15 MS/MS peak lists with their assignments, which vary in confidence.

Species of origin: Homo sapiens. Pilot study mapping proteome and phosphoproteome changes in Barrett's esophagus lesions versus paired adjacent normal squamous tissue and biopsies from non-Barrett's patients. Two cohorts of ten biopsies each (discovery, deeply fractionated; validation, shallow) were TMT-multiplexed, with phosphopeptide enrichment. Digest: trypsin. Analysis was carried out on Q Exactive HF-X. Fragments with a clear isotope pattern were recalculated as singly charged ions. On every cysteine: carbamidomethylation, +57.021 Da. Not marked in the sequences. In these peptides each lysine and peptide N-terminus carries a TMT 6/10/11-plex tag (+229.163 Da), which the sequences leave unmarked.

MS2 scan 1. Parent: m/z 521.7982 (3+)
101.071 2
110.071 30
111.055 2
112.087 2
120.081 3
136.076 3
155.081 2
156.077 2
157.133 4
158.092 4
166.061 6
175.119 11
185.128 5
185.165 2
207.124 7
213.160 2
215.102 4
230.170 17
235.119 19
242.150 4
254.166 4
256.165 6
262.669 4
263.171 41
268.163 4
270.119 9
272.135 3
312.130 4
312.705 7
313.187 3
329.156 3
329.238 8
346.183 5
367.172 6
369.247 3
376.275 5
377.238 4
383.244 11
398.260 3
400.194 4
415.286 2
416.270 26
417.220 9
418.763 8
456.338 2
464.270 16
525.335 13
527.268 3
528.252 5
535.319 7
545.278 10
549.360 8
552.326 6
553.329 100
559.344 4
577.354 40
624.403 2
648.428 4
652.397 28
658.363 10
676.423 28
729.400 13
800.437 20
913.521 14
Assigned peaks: none
Match: no reliable match
Observed mass: 1562.373 Da

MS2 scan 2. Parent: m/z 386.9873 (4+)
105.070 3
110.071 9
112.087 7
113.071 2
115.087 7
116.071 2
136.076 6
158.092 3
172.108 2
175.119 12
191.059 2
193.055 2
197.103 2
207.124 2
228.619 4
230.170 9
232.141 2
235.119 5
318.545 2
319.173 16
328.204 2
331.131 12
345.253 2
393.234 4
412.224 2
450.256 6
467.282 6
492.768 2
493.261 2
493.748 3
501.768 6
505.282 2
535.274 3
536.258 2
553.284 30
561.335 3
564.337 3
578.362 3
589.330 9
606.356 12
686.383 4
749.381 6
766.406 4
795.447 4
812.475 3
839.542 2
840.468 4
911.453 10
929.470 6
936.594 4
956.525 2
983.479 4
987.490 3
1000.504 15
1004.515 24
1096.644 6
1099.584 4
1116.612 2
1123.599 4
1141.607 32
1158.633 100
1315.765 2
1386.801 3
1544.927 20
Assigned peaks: y1+ 175.119 | y6+++ 318.545 | y8++ 564.337 | b3+ 505.282 | y1-NH3+ 158.092 | y5-NH3+ 839.542 | y6-NH3+ 936.594 | y9-NH3++ 606.356 | precursor+ 1544.927 | immonium R-NH3 112.087 | tag ion 230.170
Match: STSSPAKRPR
Confidence: likely
Other possibilities: none
Observed mass: 1543.920 Da

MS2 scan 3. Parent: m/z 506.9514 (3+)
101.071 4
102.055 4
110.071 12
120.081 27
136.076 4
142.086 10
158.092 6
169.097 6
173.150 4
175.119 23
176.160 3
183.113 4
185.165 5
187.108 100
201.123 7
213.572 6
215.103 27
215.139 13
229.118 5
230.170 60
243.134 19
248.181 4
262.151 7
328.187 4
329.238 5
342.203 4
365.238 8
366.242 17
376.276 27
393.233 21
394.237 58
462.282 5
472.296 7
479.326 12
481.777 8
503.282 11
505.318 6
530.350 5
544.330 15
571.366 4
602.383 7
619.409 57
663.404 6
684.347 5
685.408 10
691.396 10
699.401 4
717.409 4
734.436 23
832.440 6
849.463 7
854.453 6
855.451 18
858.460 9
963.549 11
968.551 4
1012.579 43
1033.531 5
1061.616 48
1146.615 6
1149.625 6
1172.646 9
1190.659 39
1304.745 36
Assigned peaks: none
Match: unassigned
Observed mass: 1517.832 Da

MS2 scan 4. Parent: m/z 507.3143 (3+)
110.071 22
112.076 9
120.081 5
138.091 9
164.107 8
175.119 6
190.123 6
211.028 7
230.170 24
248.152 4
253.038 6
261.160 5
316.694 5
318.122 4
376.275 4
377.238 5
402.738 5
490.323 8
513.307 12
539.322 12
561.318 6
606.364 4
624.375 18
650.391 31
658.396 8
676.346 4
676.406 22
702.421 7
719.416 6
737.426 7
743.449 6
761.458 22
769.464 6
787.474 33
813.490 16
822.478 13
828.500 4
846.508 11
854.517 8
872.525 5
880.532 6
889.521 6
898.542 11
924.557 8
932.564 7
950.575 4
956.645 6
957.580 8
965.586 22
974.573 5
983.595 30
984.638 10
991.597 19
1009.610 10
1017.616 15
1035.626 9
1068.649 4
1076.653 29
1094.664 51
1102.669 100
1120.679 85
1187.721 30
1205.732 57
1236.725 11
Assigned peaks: none
Match: unassigned
Observed mass: 1518.921 Da

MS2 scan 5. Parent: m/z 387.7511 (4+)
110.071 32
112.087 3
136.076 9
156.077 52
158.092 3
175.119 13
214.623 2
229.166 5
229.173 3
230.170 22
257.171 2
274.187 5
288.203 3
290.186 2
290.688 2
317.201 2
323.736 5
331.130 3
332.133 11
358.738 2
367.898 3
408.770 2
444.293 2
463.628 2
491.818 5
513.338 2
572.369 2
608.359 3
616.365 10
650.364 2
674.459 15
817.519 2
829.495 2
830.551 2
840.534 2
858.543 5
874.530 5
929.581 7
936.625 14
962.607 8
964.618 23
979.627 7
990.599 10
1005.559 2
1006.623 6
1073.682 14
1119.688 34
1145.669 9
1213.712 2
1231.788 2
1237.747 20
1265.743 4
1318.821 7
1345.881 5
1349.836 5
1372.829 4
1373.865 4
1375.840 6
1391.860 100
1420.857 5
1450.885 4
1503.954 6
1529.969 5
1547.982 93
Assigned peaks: y1+ 175.119 | y6+ 874.530 | y7+ 1231.788 | b1+ 317.201 | b2+ 674.459 | b4+ 858.543 | b7+ 1373.865 | y1-NH3+ 158.092 | y3-NH3+ 572.369 | b4-H2O+ 840.534 | a4+ 830.551 | a7+ 1345.881 | precursor+ 1547.982 | immonium R-NH3 112.087 | tag ion 230.170
Match: SKPSTGKR
Confidence: likely
Other possibilities: none
Observed mass: 1546.975 Da

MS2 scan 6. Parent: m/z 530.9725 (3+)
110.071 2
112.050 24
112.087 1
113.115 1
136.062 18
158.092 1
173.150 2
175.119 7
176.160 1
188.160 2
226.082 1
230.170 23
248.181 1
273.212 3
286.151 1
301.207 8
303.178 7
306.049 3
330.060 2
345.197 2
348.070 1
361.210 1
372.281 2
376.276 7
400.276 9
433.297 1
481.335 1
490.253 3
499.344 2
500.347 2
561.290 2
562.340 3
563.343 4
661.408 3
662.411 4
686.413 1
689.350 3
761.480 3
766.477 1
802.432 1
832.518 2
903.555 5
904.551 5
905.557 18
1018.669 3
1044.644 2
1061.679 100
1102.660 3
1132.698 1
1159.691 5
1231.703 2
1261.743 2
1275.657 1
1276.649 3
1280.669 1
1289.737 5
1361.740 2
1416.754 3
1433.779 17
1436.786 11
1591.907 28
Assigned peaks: y1+ 175.119 | y2+ 303.178 | b1+ 361.210 | b2+ 490.253 | b3+ 561.290 | b4+ 689.350 | b5+ 802.432 | b6+ 1159.691 | y1-NH3+ 158.092 | y2-NH3+ 286.151 | immonium R-NH3 112.087 | tag ion 230.170
Match: MEAQLKEQR
Confidence: very likely
Other possibilities: none
Modifications: only the fixed ones
Monoisotopic mass: 1589.8965 Da
Explained intensity: 15%
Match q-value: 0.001
Taxon: Homo sapiens
Observed mass: 1589.896 Da
Residues whose order the peaks leave open: none

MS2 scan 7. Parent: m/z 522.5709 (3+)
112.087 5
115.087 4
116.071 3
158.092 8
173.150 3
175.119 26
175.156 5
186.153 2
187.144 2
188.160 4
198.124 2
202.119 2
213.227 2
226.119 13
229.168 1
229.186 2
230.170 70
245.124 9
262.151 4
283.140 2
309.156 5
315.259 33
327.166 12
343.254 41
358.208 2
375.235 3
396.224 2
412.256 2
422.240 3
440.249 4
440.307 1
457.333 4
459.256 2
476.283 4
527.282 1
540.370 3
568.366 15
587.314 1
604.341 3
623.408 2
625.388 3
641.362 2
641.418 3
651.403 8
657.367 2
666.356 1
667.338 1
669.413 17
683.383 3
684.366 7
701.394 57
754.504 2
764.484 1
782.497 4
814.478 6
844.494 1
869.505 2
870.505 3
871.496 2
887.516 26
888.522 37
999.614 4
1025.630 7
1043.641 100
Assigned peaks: none
Match: no reliable match
Observed mass: 1564.691 Da

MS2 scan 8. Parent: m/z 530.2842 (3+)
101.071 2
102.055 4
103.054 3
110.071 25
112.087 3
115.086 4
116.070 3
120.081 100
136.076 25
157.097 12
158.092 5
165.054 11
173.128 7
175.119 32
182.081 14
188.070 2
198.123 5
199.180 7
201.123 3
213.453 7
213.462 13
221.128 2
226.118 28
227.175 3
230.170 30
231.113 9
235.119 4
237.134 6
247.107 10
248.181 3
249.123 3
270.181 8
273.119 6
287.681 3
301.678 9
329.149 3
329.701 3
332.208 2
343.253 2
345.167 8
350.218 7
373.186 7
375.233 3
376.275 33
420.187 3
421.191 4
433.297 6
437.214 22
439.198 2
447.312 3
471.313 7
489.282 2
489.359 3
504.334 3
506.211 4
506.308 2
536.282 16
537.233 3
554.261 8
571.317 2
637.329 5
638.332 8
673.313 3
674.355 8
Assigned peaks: none
Match: not identified
Observed mass: 1587.831 Da

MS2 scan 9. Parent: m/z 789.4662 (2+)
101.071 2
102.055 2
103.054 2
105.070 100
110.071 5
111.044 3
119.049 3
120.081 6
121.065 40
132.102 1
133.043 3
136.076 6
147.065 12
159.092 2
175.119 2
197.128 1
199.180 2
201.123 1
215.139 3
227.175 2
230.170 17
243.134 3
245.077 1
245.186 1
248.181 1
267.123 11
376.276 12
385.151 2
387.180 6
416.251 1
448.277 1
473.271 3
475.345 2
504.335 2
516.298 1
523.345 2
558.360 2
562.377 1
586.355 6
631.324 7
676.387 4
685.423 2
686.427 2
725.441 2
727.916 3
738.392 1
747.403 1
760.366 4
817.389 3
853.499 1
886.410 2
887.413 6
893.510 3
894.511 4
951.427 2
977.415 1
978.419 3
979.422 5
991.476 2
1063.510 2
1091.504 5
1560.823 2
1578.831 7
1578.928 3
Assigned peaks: y1+ 376.276 | y2+ 523.345 | y5+ 893.510 | b1+ 416.251 | b2+ 473.271 | b3+ 586.355 | b4+ 685.423 | a3+ 558.360 | immonium F 120.081 | immonium W 159.092 | tag ion 230.170
Match: WGLVPSWFK
Confidence: likely
Other possibilities: none
Observed mass: 1576.918 Da

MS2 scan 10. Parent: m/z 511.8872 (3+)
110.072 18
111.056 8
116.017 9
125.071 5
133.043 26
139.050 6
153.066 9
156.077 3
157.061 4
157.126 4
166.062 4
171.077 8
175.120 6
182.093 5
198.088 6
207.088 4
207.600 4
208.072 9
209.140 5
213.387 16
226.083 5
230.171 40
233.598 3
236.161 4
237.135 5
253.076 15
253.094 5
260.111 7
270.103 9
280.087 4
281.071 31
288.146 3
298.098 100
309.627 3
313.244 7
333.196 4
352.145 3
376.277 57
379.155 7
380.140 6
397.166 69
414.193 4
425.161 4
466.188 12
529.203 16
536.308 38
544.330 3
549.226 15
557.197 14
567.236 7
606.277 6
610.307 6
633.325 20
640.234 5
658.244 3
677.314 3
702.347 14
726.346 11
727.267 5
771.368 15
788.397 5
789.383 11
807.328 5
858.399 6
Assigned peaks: none
Match: none found
Observed mass: 1532.640 Da

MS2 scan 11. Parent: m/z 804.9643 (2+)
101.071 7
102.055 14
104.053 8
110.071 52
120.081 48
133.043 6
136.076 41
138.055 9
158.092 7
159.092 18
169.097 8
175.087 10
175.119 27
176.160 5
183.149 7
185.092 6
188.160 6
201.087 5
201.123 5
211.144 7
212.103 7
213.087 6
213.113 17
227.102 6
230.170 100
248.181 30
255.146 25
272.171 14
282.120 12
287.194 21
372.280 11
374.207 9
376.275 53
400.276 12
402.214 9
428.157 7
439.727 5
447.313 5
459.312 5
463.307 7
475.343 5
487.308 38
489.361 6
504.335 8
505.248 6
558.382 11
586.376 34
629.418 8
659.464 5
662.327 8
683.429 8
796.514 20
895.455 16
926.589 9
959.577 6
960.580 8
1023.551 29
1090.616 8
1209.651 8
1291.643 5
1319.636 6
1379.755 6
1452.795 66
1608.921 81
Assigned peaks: none
Match: unknown
Observed mass: 1607.914 Da

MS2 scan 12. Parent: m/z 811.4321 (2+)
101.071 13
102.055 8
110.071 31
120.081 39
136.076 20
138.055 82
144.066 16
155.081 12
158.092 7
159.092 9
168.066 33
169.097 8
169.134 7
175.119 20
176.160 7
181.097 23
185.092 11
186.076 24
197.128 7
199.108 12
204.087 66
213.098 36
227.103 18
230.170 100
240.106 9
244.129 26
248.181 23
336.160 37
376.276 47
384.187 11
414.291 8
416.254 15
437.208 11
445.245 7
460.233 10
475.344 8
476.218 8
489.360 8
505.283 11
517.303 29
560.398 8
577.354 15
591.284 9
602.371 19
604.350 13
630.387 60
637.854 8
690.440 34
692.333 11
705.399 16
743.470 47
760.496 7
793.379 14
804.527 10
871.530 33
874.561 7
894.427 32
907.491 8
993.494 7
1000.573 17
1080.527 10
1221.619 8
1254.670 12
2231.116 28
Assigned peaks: y1+ 175.119 | b1+ 416.254 | b2+ 517.303 | b3+ 630.387 | b4+ 743.470 | y1-NH3+ 158.092 | immonium W 159.092 | tag ion 230.170
Match: WTLLPTNM[Oxidation]STGR
Confidence: likely
Other possibilities: none
Observed mass: 1620.850 Da

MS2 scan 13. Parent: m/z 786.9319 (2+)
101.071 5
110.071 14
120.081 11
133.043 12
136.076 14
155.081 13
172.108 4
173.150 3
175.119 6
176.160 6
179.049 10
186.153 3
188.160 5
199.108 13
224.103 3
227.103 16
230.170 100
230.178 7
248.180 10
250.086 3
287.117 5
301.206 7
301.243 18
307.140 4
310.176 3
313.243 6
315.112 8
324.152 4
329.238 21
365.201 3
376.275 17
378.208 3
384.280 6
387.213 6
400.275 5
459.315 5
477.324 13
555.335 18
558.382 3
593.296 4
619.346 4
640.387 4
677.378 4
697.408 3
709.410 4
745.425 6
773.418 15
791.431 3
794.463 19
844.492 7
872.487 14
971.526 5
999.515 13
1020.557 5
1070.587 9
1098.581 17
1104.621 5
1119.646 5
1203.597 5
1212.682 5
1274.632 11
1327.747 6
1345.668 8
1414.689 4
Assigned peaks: none
Match: no peptide assigned
Observed mass: 1571.849 Da

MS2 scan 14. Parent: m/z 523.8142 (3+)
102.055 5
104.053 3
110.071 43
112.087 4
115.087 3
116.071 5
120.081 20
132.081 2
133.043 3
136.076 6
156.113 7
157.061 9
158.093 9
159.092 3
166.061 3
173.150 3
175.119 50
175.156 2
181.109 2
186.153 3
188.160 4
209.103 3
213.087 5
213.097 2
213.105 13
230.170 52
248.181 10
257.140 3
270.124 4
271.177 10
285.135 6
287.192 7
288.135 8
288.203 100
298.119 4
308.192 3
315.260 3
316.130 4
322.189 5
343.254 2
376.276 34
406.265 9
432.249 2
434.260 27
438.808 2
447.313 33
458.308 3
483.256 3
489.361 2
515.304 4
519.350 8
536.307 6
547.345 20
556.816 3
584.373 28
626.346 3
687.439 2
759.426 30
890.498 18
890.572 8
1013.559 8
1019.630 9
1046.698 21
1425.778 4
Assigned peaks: none
Match: none found
Observed mass: 1568.421 Da

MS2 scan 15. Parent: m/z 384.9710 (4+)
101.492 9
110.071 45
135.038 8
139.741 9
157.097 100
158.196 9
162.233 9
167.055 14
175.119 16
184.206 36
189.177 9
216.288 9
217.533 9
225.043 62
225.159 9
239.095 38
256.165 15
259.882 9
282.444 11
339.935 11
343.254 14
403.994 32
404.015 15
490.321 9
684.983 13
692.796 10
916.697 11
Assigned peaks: none
Match: no confident match
Observed mass: 1535.855 Da